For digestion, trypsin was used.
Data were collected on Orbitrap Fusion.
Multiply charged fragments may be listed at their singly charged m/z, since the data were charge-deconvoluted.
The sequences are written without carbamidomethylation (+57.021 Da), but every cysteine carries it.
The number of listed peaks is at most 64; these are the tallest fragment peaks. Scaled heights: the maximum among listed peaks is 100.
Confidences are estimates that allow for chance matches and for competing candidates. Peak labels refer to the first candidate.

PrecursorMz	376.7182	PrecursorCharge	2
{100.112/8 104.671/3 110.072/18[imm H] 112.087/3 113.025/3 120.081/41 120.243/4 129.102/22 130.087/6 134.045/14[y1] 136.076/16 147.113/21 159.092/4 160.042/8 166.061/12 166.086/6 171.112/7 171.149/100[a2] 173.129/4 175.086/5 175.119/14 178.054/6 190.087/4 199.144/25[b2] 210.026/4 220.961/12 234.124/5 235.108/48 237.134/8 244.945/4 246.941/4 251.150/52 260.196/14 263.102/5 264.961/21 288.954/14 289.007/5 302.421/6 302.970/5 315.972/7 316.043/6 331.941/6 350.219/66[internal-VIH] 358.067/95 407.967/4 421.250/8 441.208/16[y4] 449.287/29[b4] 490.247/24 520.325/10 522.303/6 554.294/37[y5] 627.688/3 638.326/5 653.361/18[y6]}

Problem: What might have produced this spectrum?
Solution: {"VVIHVAD": "98%"}

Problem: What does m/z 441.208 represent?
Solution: The peak at m/z 441.208 belongs to y4, i.e. the last 4 residues (HVAD), charge 1+.

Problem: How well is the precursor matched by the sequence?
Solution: Calculated m/z: 376.7187; error: -1.3 ppm.

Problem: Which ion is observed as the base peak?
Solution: m/z 171.149, ion a2, the first 2 residues (VV), charge 1+, minus CO.